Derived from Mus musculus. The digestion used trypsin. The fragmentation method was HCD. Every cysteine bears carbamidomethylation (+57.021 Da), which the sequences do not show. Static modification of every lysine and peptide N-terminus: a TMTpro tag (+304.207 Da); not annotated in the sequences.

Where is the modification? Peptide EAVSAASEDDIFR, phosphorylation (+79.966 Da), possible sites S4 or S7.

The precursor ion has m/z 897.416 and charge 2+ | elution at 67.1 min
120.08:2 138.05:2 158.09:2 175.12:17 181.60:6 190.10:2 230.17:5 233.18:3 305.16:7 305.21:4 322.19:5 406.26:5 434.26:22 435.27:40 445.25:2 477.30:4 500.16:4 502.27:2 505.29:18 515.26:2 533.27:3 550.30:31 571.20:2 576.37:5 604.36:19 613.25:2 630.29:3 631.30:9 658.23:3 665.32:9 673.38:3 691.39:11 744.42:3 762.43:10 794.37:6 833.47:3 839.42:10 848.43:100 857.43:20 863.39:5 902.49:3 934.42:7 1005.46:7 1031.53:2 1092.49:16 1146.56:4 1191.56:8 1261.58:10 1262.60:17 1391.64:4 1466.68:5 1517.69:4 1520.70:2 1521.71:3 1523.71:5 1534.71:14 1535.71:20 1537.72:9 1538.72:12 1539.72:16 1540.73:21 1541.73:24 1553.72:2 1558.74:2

S7 is the modified position, so the peptide reads EAVSAAS[Phospho]EDDIFR. b(4) at 691.39, b(5) at 762.43 and b(6) at 833.47 can be matched with the modification on S7, but not with it on S4.

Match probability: 99%
Ion assignments:
imm(F) 120.08
y(1)-NH3 158.09
y(1) 175.12
y(2)-NH3 305.16
tag ion 305.21
y(2) 322.19
a(1) 406.26
b(1) 434.26
y(3) 435.27
a(2) 477.30
b(2) 505.29
y(4)-NH3 533.27
y(4) 550.30
a(3) 576.37
b(3) 604.36
y(5) 665.32
b(4)-H2O 673.38
b(4) 691.39
b(5)-H2O 744.42
b(5) 762.43
y(6) 794.37
b(6) 833.47
p-H3PO4 2+ 848.43
y(7)-H3PO4 863.39
b(7)-H3PO4 902.49
y(8)-H3PO4 934.42
y(9)-H3PO4 1005.46
b(8)-H3PO4 1031.53
y(10)-H3PO4 1092.49
b(9)-H3PO4 1146.56
y(11)-H3PO4 1191.56
b(10)-H3PO4 1261.58
y(12)-H3PO4 1262.60